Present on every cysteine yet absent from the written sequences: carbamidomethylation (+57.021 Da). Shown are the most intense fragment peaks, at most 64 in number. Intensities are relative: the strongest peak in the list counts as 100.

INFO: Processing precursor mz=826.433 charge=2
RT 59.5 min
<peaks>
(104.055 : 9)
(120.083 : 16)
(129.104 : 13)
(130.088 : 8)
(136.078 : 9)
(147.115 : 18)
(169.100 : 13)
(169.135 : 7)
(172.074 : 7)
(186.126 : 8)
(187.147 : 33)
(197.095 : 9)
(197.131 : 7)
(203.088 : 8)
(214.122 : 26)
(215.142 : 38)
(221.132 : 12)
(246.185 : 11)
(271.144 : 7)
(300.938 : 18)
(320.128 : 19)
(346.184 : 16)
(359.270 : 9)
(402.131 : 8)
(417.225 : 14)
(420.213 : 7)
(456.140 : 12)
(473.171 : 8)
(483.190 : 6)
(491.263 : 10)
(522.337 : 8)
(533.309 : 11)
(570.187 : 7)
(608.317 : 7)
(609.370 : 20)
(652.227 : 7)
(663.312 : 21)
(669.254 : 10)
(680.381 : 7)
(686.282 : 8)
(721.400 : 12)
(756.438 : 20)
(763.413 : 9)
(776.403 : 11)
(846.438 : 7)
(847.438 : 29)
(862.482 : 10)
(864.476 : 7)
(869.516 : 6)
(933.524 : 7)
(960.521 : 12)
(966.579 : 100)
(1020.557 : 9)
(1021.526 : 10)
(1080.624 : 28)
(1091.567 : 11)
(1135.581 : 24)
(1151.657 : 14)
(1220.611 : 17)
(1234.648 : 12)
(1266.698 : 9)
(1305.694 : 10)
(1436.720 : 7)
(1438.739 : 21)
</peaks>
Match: VNGDDANPIFSYLVK
Estimated probability: 99%
Runners-up: nothing close
Modified residues: none
Molecular formula: C75H114N18O24
Theoretical neutral mass: 1650.8253 Da
Matched intensity: 46%
Bond coverage: 12 of 14
Neutral mass: 1650.851 Da
Order taken from the database: V1-N2, P8-I9
Explained peaks:
y8: 966.579
y9: 1080.624
b2: 214.122
y13: 1438.739
y6: 756.438
y5: 609.370
y1: 147.115
imm(F): 120.083
y10: 1151.657
y1-H2O: 129.104
int PIFSYL: 721.400
y2: 246.185
b7-NH3: 669.254
y11: 1266.698
imm(Y): 136.078
y3: 359.270
b2-NH3: 197.095
int NGDD: 402.131
y4: 522.337
y1-NH3: 130.088
a2: 186.126
b7: 686.282
b3: 271.144
int PIFSY: 608.317
int NG: 172.074
b5-H2O: 483.190
Probable co-eluting peptide: TLMAVDSAVMVIDSAK [z=2] - b2 215.142, b3 346.184, b4 417.225, y4 420.213, y7 763.413, y8 862.482, y9 933.524, y10 1020.557, y11 1135.581, y12 1234.648, y13 1305.694

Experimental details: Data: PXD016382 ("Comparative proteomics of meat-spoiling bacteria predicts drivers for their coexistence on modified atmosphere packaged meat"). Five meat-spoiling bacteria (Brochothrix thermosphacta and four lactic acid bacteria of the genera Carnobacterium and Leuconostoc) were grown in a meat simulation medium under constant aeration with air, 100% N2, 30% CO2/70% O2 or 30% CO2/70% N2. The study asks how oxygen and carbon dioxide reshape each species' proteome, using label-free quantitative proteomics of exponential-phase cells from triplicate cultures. Experimental condition: material: bacterial cells; medium: meat simulation medium; time: exponential growth phase. Proteolysis: trypsin. Acquisition: HCD on Q Exactive HF-X.